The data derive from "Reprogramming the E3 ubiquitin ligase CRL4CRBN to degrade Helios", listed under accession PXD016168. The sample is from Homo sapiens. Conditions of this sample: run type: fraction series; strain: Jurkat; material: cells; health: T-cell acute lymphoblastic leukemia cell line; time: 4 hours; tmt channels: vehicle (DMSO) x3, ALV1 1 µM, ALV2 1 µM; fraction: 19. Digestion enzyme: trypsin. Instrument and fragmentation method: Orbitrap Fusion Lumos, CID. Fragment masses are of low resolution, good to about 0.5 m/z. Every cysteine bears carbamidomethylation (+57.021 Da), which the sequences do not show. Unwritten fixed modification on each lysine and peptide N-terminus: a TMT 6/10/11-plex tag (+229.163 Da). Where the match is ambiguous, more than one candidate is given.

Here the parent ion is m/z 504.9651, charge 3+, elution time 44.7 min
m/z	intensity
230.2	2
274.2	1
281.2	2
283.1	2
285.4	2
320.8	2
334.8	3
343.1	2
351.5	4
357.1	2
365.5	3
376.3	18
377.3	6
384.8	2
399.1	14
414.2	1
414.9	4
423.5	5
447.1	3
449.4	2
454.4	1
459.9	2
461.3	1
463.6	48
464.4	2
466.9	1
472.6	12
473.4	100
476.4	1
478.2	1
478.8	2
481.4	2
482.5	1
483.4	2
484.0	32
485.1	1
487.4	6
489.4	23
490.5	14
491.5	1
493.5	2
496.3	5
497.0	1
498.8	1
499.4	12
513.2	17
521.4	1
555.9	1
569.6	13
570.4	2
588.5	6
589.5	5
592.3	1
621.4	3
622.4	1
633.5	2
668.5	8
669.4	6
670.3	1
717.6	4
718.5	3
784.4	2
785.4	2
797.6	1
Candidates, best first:
  SHDVQEVLK	near certain, 99%
PTMs: only the fixed ones
Elemental formula: C61[13C]8H115N15[15N]2O20
Explained intensity: 40%
Backbone bonds with an ion: 5 of 8
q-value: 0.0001
Residues the ladder does not order: S1-V4
Annotated peaks:
463.6 → b6(2+)
489.4 → y2
376.3 → y1
513.2 → b7(2+)
399.1 → b5(2+)
569.6 → b8(2+)
499.4 → parent-H2O(3+)
668.5 → b4
588.5 → y3
377.3 → y1 13C
423.5 → y5(2+)
717.6 → y4
334.8 → b4(2+)